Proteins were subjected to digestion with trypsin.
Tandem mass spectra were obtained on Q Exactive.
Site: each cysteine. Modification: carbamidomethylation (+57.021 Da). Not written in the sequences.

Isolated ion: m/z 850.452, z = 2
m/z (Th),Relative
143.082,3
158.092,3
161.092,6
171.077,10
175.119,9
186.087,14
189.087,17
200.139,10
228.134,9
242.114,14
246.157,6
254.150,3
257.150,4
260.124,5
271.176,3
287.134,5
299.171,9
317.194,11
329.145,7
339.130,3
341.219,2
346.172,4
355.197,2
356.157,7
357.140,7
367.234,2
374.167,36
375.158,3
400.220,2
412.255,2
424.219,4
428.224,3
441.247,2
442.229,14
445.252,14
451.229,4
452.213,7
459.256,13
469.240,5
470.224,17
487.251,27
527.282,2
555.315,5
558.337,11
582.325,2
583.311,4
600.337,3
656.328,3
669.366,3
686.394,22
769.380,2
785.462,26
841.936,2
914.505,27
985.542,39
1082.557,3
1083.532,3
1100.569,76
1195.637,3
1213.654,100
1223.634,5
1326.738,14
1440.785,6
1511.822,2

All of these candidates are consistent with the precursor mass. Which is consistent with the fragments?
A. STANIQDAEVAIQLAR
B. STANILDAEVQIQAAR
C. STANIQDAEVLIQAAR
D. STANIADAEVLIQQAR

Answer: B
b and y ions that find a matching peak: 10 for A, 19 for B, 13 for C and 10 for D.

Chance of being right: 99%
Explained peaks:
* 143.082 = int. AA
* 158.092 = y1-17
* 161.092 = a2
* 171.077 = b2-18
* 175.119 = y1
* 186.087 = int. AN
* 189.087 = b2
* 200.139 = int. NI-28
* 228.134 = int. NI
* 242.114 = b3-18
* 246.157 = y2
* 260.124 = b3
* 287.134 = int. TAN
* 299.171 = int. ANI
* 317.194 = y3
* 341.219 = int. NIL
* 346.172 = a4
* 356.157 = b4-18
* 357.140 = b4-17
* 374.167 = b4
* 400.220 = int. TANI
* 412.255 = int. ANIL
* 428.224 = y4-17
* 441.247 = int. QIQA
* 445.252 = y4
* 459.256 = a5
* 469.240 = b5-18
* 470.224 = b5-17
* 487.251 = b5
* 558.337 = y5
* 582.325 = b6-18
* 583.311 = b6-17
* 600.337 = b6
* 669.366 = y6-17
* 686.394 = y6
* 769.380 = b8-17
* 785.462 = y7
* 841.936 = p-17^2
* 914.505 = y8
* 985.542 = y9
* 1082.557 = y10-18
* 1100.569 = y10
* 1195.637 = y11-18
* 1213.654 = y11
* 1326.738 = y12
* 1440.785 = y13
* 1511.822 = y14